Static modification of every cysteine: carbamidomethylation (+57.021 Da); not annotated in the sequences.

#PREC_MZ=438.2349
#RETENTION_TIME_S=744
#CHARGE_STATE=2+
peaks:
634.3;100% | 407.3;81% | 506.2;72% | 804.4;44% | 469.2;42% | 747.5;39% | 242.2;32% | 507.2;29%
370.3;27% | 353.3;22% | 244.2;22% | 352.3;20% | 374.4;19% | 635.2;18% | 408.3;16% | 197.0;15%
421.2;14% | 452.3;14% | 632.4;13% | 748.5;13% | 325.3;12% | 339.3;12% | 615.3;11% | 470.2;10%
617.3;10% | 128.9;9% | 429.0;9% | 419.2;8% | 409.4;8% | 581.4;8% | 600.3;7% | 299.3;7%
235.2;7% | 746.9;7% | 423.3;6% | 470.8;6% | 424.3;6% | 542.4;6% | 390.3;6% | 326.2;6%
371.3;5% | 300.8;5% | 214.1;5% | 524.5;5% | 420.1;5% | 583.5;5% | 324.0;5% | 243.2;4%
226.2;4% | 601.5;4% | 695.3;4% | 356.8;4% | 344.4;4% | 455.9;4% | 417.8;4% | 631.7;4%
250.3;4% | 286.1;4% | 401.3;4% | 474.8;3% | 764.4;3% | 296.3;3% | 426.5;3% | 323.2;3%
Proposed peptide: QIQVMEK
How sure: 0.95
Other possibilities: none close
Monoisotopic mass: 874.4582 Da; Precursor error: -3.4 ppm; Bonds covered: 5 of 6; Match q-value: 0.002; Protein: Rho family-interacting cell polarization regulator 2 (RIPOR2, Q9Y4F9); Measured neutral mass: 874.455 Da
Peak annotations:
214.1 a2
242.2 b2
352.3 b3-H2O
353.3 b3-NH3
370.3 b3
371.3 b3 iso1
374.4 y6²⁺
390.3 y3-NH3
407.3 y3
408.3 y3 iso1
452.3 b4-NH3
469.2 b4
470.2 b4 iso1
506.2 y4
507.2 y4 iso1
583.5 b5-NH3
600.3 b5
617.3 y5-NH3
634.3 y5
635.2 y5 iso1
747.5 y6
748.5 y6 iso1

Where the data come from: Sample origin: Homo sapiens. Tagged CD59 released with PI-PLC, affinity-purified, SDS-PAGE and in-gel trypsin digestion; nano reversed-phase C18 LC-MS/MS on an LTQ Orbitrap Velos. Proteins were proteolysed with trypsin. Spectra from LTQ Orbitrap Velos. The fragment scans are low resolution (about ±0.5 m/z).